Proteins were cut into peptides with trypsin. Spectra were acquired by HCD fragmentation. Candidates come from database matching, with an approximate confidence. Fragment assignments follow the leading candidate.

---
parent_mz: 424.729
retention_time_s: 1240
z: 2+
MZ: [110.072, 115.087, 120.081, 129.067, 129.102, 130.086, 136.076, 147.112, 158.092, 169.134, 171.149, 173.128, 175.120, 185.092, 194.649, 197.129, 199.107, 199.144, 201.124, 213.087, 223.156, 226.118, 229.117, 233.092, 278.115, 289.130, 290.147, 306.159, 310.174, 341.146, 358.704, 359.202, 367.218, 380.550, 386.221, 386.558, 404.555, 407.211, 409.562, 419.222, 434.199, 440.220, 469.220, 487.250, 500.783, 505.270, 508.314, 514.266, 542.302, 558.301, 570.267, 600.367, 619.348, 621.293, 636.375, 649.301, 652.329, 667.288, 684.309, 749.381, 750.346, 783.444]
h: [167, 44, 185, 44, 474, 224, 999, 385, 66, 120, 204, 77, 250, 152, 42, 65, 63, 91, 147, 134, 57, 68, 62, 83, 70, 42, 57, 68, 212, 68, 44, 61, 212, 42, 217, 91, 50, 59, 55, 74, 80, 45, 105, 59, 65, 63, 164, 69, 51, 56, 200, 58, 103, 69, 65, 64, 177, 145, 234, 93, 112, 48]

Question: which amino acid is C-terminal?
Lysine (K).

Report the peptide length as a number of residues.
7 residues long.

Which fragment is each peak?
[(147.112, "y1 +K"), (310.174, "y2 +Y"), (508.314, "y4 +VV"), (636.375, "y5 +Q"), (367.218, "y6^2+ +P"), (213.087, "b2 +DP"), (341.146, "b3 +Q"), (440.220, "b4 +V"), (129.102, "y1-18"), (130.086, "y1-17"), (619.348, "y5-17"), (358.704, "y6-17^2+"), (185.092, "a2"), (136.076, "imm(Y)")]

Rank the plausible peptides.
DPQVVYK
P(correct): 0.98

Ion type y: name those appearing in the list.
y1, y2, y4, y5 and y6.

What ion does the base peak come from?
That's imm(Y) at m/z 136.076, in other words the immonium ion of tyrosine.

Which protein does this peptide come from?
Phosphatidate cytidylyltransferase, mitochondrial (Tamm41, Q3TUH1, Mus musculus), residues 223 to 229.